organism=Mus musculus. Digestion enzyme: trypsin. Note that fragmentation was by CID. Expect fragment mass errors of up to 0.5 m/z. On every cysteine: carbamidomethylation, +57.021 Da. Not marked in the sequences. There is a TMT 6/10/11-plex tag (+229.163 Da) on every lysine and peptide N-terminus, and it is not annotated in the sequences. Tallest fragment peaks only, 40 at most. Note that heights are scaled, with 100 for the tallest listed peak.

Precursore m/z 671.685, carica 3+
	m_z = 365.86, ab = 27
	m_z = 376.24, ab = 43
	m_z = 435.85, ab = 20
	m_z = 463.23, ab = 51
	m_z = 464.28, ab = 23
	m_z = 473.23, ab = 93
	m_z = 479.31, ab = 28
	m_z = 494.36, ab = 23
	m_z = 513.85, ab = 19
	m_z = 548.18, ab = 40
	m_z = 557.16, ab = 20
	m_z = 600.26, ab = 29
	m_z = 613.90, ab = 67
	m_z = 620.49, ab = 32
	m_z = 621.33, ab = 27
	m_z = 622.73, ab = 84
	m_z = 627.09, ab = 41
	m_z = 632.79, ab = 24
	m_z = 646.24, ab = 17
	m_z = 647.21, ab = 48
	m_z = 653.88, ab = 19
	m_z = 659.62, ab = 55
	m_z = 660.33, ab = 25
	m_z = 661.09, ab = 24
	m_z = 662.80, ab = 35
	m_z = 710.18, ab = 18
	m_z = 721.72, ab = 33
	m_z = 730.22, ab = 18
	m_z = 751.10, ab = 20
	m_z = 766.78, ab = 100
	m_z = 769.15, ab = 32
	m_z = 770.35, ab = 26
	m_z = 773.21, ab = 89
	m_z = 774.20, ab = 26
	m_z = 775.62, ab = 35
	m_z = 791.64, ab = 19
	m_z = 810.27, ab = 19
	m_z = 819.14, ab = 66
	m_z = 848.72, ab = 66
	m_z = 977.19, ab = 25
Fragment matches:
y1 376.24
y2 473.23
b7²⁺ 479.31
b8-H2O²⁺ 513.85
b10-H2O²⁺ 613.90
y9²⁺ 620.49
b10²⁺ 622.73
b4 660.33
b12-H3PO4²⁺ 721.72
y4 769.15
b5 773.21
b5 iso1 774.20
b13-H2O²⁺ 810.27
b13²⁺ 819.14
Hits:
1. VSPM[Oxidation]LPSSSLES[Phospho]PK (65%)
2. VSPM[Oxidation]LPSS[Phospho]SLESPK (15%)
3. VSPM[Oxidation]LPSSS[Phospho]LESPK (10%)
Protein: Unconventional myosin-IXb (Myo9b, Q9QY06) | Residues: 1234-1247 | Species: Mus musculus